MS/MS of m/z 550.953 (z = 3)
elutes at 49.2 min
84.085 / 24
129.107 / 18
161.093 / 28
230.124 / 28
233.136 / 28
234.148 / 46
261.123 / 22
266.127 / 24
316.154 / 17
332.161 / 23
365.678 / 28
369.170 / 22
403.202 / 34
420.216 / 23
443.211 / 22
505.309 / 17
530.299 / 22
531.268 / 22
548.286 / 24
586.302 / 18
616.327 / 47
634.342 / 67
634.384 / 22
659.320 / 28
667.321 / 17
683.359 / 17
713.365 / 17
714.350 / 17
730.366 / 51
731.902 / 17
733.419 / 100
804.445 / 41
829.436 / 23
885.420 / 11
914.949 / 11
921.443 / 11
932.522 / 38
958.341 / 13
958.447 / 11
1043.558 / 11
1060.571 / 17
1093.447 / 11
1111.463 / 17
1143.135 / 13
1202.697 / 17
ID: STPYAAQQAVESALSK, 90%
Chemical formula: C71H115N19O26 | Theoretical neutral mass: 1649.8261 Da | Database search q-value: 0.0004 | From protein: Small ribosomal subunit protein uS11 (rpsK, P56018) | Position in protein: 59-74 | Measured neutral mass: 1649.837 Da | Order taken from the database: S1-P3, Y4-A6, S12-L14, S15-K16
Peak assignments: 234.148 is y2, 505.309 is y5, 634.342 is y6, 733.419 is y7, 804.445 is y8, 932.522 is y9, 1060.571 is y10, 683.359 is y13++, 616.327 is y6-H2O, 1043.558 is y10-NH3, 161.093 is a2, 316.154 is int(VES), 332.161 is int(PYA), 403.202 is int(PYAA), 659.320 is int(PYAAQQ)

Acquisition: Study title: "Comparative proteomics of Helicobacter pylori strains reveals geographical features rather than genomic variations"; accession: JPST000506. Sample conditions: organism: Helicobacter pylori. The proteins were cleaved with trypsin.